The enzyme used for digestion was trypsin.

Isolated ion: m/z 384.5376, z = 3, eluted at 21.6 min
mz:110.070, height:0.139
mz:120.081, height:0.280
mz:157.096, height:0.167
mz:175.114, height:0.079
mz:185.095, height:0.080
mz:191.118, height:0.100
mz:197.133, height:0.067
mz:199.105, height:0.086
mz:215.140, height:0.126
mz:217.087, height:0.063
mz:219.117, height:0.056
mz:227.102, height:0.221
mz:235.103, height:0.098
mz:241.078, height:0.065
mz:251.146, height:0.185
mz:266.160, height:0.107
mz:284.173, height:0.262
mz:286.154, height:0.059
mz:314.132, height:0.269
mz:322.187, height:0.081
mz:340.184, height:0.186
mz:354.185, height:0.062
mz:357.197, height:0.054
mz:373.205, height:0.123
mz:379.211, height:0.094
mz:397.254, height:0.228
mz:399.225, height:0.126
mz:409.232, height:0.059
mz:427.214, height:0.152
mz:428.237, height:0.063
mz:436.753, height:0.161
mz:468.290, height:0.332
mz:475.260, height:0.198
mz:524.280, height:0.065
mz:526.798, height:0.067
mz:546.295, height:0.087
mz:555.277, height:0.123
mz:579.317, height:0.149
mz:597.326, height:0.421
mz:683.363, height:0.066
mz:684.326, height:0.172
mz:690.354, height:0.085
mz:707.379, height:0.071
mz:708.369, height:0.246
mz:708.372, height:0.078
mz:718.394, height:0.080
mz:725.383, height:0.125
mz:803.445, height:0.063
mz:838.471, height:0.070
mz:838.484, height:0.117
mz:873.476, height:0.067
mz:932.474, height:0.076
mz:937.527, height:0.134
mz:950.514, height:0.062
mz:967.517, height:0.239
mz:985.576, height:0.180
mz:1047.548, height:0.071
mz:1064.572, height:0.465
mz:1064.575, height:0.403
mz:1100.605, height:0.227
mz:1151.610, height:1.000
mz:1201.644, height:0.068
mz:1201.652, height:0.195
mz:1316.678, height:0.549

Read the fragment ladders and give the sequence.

The precursor at m/z 384.5376 with charge 3+ has a neutral mass of 1150.591 Da.

y ladder as read from the C-terminus, with water plus a proton (19.018) as the base:
y2 284.173: +265.155 = a gap consistent with H + K
y3 397.254: +113.081 = L/I
y4 468.290: +71.036 = A
y5 597.326: +129.036 = E
y6 725.383: +128.057 = Q
y7 838.484: +113.101 = L/I
y8 967.517: +129.033 = E
y9 1064.575: +97.058 = P
MH+ - last y ion: 87.02 = S

b-ion series, N-terminus onward, starting at 1.007 (a proton):
b2 185.095: +184.088 = a gap consistent with P + S
b3 314.132: +129.037 = E
b4 427.214: +113.082 = L/I
b5 555.277: +128.063 = Q
b6 684.326: +129.049 = E

These steps get as far as SPELQEAL(265.155 Da), leaving the gaps open. Each L may be isoleucine.

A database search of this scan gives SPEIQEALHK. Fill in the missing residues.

The gap of 265.155 is HK, calculated 265.154.
The peptide's calculated mass is 1150.598 Da.

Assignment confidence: 0.99
Peak identities: prec at 1151.61; y5 at 597.33; y9 at 1064.58; y4 at 468.29; b3 at 314.13; y2 at 284.17; y6-NH3 at 708.37; y8 at 967.52; y3 at 397.25; internal-PE at 227.10; y8-H2O 2+ at 475.26; internal-PEI at 340.18; internal-LH at 251.15; b6 at 684.33; a2 at 157.10; b4 at 427.21; y5-H2O at 579.32; imm H at 110.07; a4 at 399.23; y6 at 725.38; b5 at 555.28; y7 at 838.48; y2-H2O at 266.16; internal-PE-CO at 199.11; internal-ALH at 322.19; b2 at 185.10; y9-NH3 at 1047.55; y6-H2O at 707.38; y9-NH3 2+ at 524.28; y6-H2O 2+ at 354.19; y8-NH3 at 950.51